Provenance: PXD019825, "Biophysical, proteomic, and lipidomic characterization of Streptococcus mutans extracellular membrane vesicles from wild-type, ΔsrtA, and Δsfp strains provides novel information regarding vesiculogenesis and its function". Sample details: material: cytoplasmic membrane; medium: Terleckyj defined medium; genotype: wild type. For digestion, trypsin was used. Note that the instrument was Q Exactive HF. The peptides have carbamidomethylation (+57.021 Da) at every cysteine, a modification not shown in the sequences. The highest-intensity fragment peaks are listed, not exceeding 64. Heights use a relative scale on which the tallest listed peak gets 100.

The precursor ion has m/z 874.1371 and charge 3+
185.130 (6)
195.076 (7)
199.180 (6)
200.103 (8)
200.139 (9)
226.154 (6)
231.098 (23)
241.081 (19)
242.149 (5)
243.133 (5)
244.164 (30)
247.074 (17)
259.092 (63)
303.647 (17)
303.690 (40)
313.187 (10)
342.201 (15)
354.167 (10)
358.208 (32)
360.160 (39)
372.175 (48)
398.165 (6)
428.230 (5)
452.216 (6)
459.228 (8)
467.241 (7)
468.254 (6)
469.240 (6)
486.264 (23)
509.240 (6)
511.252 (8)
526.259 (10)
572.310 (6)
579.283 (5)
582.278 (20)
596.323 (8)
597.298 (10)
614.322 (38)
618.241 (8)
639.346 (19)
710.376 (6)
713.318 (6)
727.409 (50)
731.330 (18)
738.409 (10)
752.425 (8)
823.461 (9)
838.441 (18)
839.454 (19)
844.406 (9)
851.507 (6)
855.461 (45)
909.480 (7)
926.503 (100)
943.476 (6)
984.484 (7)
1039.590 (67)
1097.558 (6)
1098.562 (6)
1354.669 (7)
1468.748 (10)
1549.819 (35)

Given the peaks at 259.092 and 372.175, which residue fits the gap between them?
The spacing of 113.083 matches leucine or isoleucine (L/I), whose residue mass is 113.084.

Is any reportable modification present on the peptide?
No.

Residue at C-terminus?
K (lysine).

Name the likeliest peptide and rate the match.
EELIDMLVKPADNILAQLQQNPK
Assignment confidence: almost certain

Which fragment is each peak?
* 200.103 = internal AQ
* 226.154 = y2-H2O+
* 231.098 = a2+
* 241.081 = b2-H2O+
* 242.149 = internal QL
* 243.133 = internal EL
* 244.164 = y2+
* 247.074 = internal DM
* 259.092 = b2+
* 313.187 = internal LAQ
* 342.201 = internal LID
* 354.167 = b3-H2O+
* 358.208 = y3+
* 372.175 = b3+
* 398.165 = internal PADN
* 428.230 = y7++
* 459.228 = internal DMLV
* 467.241 = b4-H2O+
* 468.254 = y4-H2O+
* 469.240 = y4-NH3+
* 486.264 = y4+
* 511.252 = internal PADNI
* 582.278 = b5-H2O+
* 597.298 = y5-NH3+
* 614.322 = y5+
* 710.376 = y6-NH3+
* 713.318 = b6-H2O+
* 727.409 = y6+
* 731.330 = b6+
* 838.441 = y7-NH3+
* 839.454 = y15++
* 844.406 = b7+
* 855.461 = y7+
* 909.480 = y8-NH3+
* 926.503 = y8+
* 943.476 = b8+
* 1039.590 = y9+
* 1354.669 = b12+
* 1468.748 = b13+
* 1549.819 = y14+

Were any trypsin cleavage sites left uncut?
No missed cleavages.

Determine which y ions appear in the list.
y2, y3, y4, y5, y6, y7, y8, y9, y14 and y15.

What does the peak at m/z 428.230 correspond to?
The ion observed at m/z 428.230 is y7++. It represents the last 7 residues (QLQQNPK), charge 2+.

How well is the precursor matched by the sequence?
Calculation gives m/z 874.1387, hence an error of -1.8 ppm.